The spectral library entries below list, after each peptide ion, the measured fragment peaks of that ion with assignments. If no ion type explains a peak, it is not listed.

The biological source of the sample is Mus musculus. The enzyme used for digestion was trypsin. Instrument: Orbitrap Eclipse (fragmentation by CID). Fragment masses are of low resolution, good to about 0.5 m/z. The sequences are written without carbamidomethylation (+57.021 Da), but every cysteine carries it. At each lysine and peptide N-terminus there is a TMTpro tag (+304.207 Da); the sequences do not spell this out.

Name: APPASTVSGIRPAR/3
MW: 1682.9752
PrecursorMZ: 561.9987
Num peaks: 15
175.10 7 y_1
343.23 18 y_3
348.25 9 a_1
376.30 37 b_1
555.96 28 p-H2O 3+
641.44 18 b_4
642.59 7 b_4 iso1
646.33 27 y_13-H2O 2+ or y_13-NH3 2+
654.92 100 y_13 2+
671.55 22 b_11 2+
739.45 32 y_7-NH3
740.42 10 y_7-NH3 iso1
755.44 49 b_13 2+
811.49 9 b_6-H2O
829.47 6 b_6
Estimated confidence: very strong, 99%

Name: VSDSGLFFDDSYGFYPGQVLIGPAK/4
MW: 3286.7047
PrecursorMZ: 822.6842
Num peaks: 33
338.91 28 y_4 2+
404.45 17 b_1
451.40 11 y_1
452.09 7 y_6 2+
505.87 7 b_7 2+
619.37 94 y_3
620.38 21 y_3 iso1
642.65 100 y_10 2+
665.33 11 a_4
676.57 85 y_4
677.57 23 y_4 iso1
693.18 7 b_4
724.10 89 y_11 2+
771.54 9 y_5-H2O
789.69 18 y_5
797.87 58 y_12 2+
810.31 21 b_12-H2O 2+
847.77 38 b_13 2+
863.50 29 b_6
864.48 14 b_6 iso1
902.51 7 y_6
907.71 57 y_14 2+
921.40 57 b_14 2+
1003.13 59 b_15 2+
1010.58 30 b_7
1011.67 16 b_7 iso1
1157.54 15 b_8
1158.66 7 b_8 iso1
1193.45 8 b_19 2+
1250.25 17 b_20 2+
1307.08 43 b_21 2+
1335.07 20 b_22 2+
1456.69 8 b_11-H2O
Estimated confidence: very strong, 99%

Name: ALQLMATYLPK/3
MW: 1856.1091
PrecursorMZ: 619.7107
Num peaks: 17
274.62 3 y_2 2+
431.15 2 b_5 2+
451.52 3 y_1
466.98 5 b_6 2+
508.48 16 b_7-H2O 2+
517.28 9 b_7 2+
548.46 100 y_2
589.95 89 b_8-H2O 2+
599.00 24 b_8 2+
646.43 5 b_9-H2O 2+
655.44 75 b_9 2+
661.57 16 y_3
824.55 2 y_4
861.55 1 b_5
907.55 9 y_5-H2O
932.63 2 b_6
1015.64 3 b_7-H2O
Estimated confidence: very strong, 99%